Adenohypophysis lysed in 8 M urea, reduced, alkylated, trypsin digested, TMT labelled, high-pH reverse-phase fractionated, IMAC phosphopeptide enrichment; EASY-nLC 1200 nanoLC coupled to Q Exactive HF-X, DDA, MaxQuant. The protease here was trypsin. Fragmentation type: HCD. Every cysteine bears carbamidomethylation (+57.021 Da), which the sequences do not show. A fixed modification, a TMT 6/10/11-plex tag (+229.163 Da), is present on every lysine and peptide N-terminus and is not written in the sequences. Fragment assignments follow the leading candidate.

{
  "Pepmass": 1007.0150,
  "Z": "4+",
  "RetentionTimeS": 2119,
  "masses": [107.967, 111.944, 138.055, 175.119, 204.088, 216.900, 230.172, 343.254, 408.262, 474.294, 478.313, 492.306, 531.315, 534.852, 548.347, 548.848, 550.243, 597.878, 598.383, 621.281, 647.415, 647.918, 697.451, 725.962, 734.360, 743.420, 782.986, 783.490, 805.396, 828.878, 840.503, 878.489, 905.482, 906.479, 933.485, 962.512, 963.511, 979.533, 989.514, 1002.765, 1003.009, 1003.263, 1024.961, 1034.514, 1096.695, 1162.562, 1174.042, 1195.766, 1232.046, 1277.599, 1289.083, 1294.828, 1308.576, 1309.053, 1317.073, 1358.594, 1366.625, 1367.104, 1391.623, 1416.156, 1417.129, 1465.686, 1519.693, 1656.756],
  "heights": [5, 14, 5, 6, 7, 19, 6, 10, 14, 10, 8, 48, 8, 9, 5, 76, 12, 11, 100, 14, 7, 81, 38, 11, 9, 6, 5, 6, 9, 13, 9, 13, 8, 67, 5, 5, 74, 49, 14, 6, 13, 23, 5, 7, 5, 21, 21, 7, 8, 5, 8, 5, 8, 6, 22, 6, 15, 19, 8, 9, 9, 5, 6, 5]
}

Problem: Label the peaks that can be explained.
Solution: [(175.119, "y1 +R"), (550.243, "y4 +SCQ"), (621.281, "y5 +A"), (734.360, "y6 +L"), (805.396, "y7 +A"), (1034.514, "y9 +TQ"), (1162.562, "y11 +GA"), (1277.599, "y12 +D"), (1391.623, "y13 +N"), (1519.693, "y14 +Q"), (1656.756, "y15 +H"), (828.878, "y15^2"), (1024.961, "y18^2 +NYD"), (1174.042, "y21^2 +GQI"), (408.262, "b3^2 +KNN"), (492.306, "b5^2 +PA"), (1096.695, "b6 +I"), (548.848, "b6^2"), (1195.766, "b7 +V"), (598.383, "b7^2"), (1294.828, "b8 +V"), (647.918, "b8^2"), (697.451, "b9^2 +V"), (725.962, "b10^2 +G"), (782.986, "b11^2 +N"), (1002.765, "precursor-NH3^4"), (230.172, "tag ion"), (783.490, "b11^2 M+1"), (1003.009, "precursor-NH3^4 M+1"), (1003.263, "precursor-NH3^4 M+2")]

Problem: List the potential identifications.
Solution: KNNPAIVVVGNNGQINYDHQNDGATQALASCQR
Reliability: 0.99
Other candidates: n/a

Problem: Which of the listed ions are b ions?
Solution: b3, b5, b6, b7, b8, b9, b10 and b11.

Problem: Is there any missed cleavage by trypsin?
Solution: The count is 1, after K1.

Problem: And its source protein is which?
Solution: Protein ERGIC-53 (Lman1, Q62902), residues 168 to 200.